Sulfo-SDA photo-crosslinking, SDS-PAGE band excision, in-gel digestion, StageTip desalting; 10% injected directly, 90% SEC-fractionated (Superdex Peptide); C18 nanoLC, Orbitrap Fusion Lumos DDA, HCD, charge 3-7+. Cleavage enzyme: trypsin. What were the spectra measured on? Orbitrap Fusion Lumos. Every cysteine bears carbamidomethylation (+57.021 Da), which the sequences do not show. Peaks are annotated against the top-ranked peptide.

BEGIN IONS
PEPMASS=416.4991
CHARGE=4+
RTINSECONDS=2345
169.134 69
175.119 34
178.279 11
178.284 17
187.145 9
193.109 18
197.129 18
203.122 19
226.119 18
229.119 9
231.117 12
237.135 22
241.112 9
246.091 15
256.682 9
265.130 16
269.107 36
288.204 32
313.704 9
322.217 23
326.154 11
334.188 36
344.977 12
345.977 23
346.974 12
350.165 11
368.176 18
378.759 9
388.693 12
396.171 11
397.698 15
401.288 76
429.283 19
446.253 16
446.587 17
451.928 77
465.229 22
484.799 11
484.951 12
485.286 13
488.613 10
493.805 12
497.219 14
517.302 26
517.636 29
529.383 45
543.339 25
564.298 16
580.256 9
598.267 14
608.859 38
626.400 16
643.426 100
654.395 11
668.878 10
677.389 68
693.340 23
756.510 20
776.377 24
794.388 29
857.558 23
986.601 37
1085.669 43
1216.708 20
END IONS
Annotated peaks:
175.119,y1
288.204,y2
401.288,y3
529.383,y4
643.426,y5
322.217,y5 2+
756.510,y6
378.759,y6 2+
857.558,y7
429.283,y7 2+
986.601,y8
493.805,y8 2+
1085.669,y9
543.339,y9 2+
1216.708,y10
608.859,y10 2+
451.928,y11 3+
484.951,y12 3+
517.302,y13 3+
677.389,b6
256.682,y4-NH3 2+
626.400,y5-NH3
313.704,y5-NH3 2+
484.799,y8-H2O 2+
485.286,y8-NH3 2+
668.878,y11-NH3 2+
169.134,internal-PV-CO
197.129,internal-PV
203.122,internal-MV-CO
229.119,internal-VE
231.117,internal-MV
237.135,internal-VH
241.112,internal-HM-CO
269.107,internal-HM
334.188,internal-PVH
368.176,internal-VHM
465.229,internal-PVHM
497.219,internal-HMVE
564.298,internal-PVHMV
693.340,internal-PVHMVE
517.636,y13 3+ isotope
Possible identities:
1) IPVHMVETINKLIR (confidence 99%)
Chemical formula: C75H131N21O19S
Calculated monoisotopic mass: 1661.9651 Da
Precursor error: +1.3 ppm
Matched intensity: 77%
Backbone bonds with an ion: 13 of 13
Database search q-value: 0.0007
Order not shown by the fragments: none